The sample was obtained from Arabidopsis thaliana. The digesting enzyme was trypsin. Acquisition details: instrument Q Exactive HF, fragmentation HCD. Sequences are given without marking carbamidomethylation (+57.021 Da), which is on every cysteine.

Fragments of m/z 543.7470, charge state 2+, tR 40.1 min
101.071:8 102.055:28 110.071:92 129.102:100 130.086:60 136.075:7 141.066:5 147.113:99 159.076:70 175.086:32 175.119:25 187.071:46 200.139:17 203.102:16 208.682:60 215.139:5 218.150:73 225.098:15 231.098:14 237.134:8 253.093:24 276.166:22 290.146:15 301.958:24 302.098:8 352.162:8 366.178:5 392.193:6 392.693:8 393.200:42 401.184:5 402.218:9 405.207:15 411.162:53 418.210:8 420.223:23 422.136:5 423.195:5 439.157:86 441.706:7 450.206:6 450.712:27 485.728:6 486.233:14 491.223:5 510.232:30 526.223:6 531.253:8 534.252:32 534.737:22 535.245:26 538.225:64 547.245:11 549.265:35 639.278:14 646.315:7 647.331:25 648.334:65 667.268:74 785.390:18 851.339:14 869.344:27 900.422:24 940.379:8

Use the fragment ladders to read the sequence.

The precursor ion (m/z 543.7470, charge 2+) has a neutral mass of 1085.479 Da.

The y ladder begins at 19.018 (water plus a proton) and is read from the C-terminus:
y1 147.113: +128.095 = K
y2 218.150: +71.037 = A
y(n) 420.223: +202.073 = possibly A + M, or D + S (order not shown)
y(n) 549.265: +129.042 = E
y(n) 648.334: +99.069 = V
y(n) 785.390: +137.056 = H
y(n) 900.422: +115.032 = D
MH+ - last y ion: 186.06 = possibly W, or A + D, or E + G (order not shown)

b series (read from the N-terminus; start 1.007, a proton):
b(n) 187.071: +186.064 = possibly W, or A + D, or E + G (order not shown)
b(n) 302.098: +115.027 = D
b(n) 439.157: +137.059 = H
b(n) 538.225: +99.068 = V
b(n) 667.268: +129.043 = E
b(n) 869.344: +202.076 = possibly A + M, or D + S, or T + T (order not shown)
b(n) 940.379: +71.035 = A
Beyond the last b ion, up to the whole peptide (MH+, less water): 128.10 = K

Reading, N- to C-terminus: [186.064 Da]DHVE[202.076 Da]AK (unresolved stretches are given as masses).

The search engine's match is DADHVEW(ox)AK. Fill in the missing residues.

186.064 Da is DA, whose residues add up to 186.064.
202.076 Da is W(ox), whose residues add up to 202.074.
The whole peptide comes to 1085.478 Da, against 1085.479 measured.

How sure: 90%
Marked peaks: 129.102 (y1-H2O); 147.113 (y1); 110.071 (H immonium); 439.157 (b4); 667.268 (b6); 218.150 (y2); 159.076 (a2); 648.334 (y5); 538.225 (b5); 130.086 (y1-NH3); 411.162 (a4); 187.071 (b2); 393.200 (y6^2); 549.265 (y4); 510.232 (a5); 102.055 (E immonium); 450.712 (y7^2); 869.344 (b7); 900.422 (y7); 253.093 (int(DH)); 420.223 (y3); 534.737 (precursor-H2O^2); 785.390 (y6); 200.139 (y2-H2O); 225.098 (int(DH-CO)); 851.339 (b7-H2O); 486.233 (y8^2); 531.253 (y4-H2O); 352.162 (int(DHV)); 302.098 (b3); 237.134 (int(HV)); 940.379 (b8); 441.706 (y7-H2O^2); 423.195 (int(ADHV)); 366.178 (int(HVE))